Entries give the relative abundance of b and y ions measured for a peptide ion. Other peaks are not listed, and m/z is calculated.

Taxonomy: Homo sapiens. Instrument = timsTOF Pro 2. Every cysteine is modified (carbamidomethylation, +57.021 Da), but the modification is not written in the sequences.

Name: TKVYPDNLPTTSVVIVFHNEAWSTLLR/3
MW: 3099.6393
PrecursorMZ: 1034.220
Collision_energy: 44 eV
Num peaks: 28
230.150 66 b2
329.218 68 b3
492.282 93 b4
589.367 45 y5
613.817 48 y10^2
687.352 73 y11^2
704.361 29 b6
758.406 100 b14^2
775.446 12 y6
814.948 12 b15^2
846.483 27 y7
931.488 12 b8
975.526 42 y8
986.536 16 y17^2
1028.541 14 b9
1037.060 24 y18^2
1085.586 41 y19^2
1089.569 35 y9
1142.128 46 y20^2
1163.608 44 b21^2
1199.150 52 y21^2
1226.628 12 y10
1256.663 62 y22^2
1305.190 12 y23^2
1317.668 12 b12
1386.721 34 y24^2
1416.737 25 b13
1436.256 54 y25^2

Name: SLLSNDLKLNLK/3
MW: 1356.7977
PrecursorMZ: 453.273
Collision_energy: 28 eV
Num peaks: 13
260.197 16 y2
374.240 94 y3
422.269 40 y7^2
479.290 100 y8^2
487.324 82 y4
515.282 84 b5
522.806 47 y9^2
579.348 34 y10^2
615.419 63 y5
728.503 40 y6
843.530 71 y7
957.573 35 y8
1044.605 39 y9

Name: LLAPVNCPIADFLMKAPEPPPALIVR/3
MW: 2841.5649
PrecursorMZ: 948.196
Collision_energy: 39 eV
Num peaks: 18
298.213 31 b3
431.779 47 y8^2
500.355 24 y4
544.827 36 y10^2
580.345 20 y11^2
608.377 15 b6
644.393 31 y12^2
765.498 18 y7
862.551 26 y8
877.970 36 b16^2
978.544 16 b9
1038.090 21 y19^2
1088.646 20 y10
1118.105 100 y20^2
1159.683 34 y11
1164.608 7 b11
1175.126 7 y21^2
1273.187 9 y23^2

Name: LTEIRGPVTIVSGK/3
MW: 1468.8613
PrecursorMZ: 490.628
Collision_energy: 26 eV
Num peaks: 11
291.166 15 y3
429.258 65 y9^2
503.319 12 y5
507.309 14 y10^2
563.851 7 y11^2
604.366 7 y6
628.372 31 y12^2
670.388 43 b6
678.896 100 y13^2
703.435 26 y7
967.557 6 b9